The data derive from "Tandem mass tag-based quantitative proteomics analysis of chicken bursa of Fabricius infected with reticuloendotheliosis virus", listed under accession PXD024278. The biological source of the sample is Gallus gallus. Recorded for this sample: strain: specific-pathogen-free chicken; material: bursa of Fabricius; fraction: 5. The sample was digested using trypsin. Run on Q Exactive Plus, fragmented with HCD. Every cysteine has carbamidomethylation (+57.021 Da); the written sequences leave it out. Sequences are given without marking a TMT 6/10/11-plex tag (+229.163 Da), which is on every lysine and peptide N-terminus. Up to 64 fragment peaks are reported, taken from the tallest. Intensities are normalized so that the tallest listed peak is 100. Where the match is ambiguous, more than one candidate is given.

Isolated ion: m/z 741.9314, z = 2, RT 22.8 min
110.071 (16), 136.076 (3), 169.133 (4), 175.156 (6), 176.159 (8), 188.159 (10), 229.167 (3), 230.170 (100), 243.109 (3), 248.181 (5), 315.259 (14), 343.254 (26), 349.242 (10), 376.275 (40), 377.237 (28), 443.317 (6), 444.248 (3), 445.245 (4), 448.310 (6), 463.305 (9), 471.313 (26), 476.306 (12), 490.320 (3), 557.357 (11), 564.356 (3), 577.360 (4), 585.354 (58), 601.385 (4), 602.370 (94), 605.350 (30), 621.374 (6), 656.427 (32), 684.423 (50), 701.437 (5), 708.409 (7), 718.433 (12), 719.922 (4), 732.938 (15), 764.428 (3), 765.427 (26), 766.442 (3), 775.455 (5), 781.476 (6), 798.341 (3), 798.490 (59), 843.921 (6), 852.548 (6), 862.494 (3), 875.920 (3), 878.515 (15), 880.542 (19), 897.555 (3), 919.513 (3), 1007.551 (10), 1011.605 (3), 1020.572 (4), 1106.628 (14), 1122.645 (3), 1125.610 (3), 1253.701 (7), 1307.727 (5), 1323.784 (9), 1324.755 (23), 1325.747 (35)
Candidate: FVEIGSGTSK
Estimated probability: 0.99
Modified residues: only the fixed ones
Theoretical neutral mass: 1481.8495 Da
Explained intensity: 38%
Organism: Gallus gallus
Residues the ladder does not order: none
What each peak is:
110.071 16 ?
136.076 3 ?
169.133 4 ?
175.156 6 ?
176.159 8 ?
188.159 10 ?
229.167 3 ?
230.170 100 cleaved tag
243.109 3 ?
248.181 5 ?
315.259 14 ?
343.254 26 ?
349.242 10 a1+
376.275 40 y1+
377.237 28 b1+
443.317 6 ?
444.248 3 ?
445.245 4 ?
448.310 6 a2+
463.305 9 y2+
471.313 26 ?
476.306 12 b2+
490.320 3 ?
557.357 11 ?
564.356 3 y3+
577.360 4 a3+
585.354 58 ?
601.385 4 ?
602.370 94 ?
605.350 30 b3+
621.374 6 y4+
656.427 32 ?
684.423 50 ?
701.437 5 ?
708.409 7 y5+
718.433 12 b4+
719.922 4 ?
732.938 15 precursor-H2O++
764.428 3 ?
765.427 26 y6+
766.442 3 ?
775.455 5 b5+
781.476 6 ?
798.341 3 ?
798.490 59 ?
843.921 6 ?
852.548 6 ?
862.494 3 b6+
875.920 3 ?
878.515 15 y7+
880.542 19 ?
897.555 3 ?
919.513 3 b7+
1007.551 10 y8+
1011.605 3 ?
1020.572 4 b8+
1106.628 14 y9+
1122.645 3 ?
1125.610 3 ?
1253.701 7 ?
1307.727 5 ?
1323.784 9 ?
1324.755 23 ?
1325.747 35 ?
Probably mixed in: LQNVPVPEK (2+, m/z 741.46): 471.313 = b2+, 585.354 = b3+, 602.370 = y3+, 684.423 = b4+, 701.437 = y4+, 781.476 = b5+, 798.490 = y5+, 880.542 = b6+, 897.555 = y6+, 1011.605 = y7+